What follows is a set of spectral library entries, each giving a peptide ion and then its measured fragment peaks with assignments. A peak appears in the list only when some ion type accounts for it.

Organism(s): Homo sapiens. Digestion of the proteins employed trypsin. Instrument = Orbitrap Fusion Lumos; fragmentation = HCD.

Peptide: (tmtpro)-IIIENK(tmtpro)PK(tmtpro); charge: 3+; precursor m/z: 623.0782
1336.847; 12.0 "y6"
1223.761; 10.4 "y5"
1094.717; 9.5 "y4"
887.552; 8.4 "b5"
789.479; 5.3 "IENK(tmtpro) internal"
773.509; 18.7 "b4"
725.467; 30.1 "y7++"
668.926; 14.1 "y6++"
660.430; 33.6 "b6++"
644.466; 18.6 "b3"
617.403; 9.1 "p-NH3+++"
612.384; 11.1 "y5++"
548.373; 100.0 "y2"
547.862; 14.9 "y4++"
531.382; 34.6 "b2"
451.320; 17.9 "y1"
418.298; 54.9 "b1"
390.303; 21.3 "a1"
305.214; 30.7 "tag ion"
Confidence: high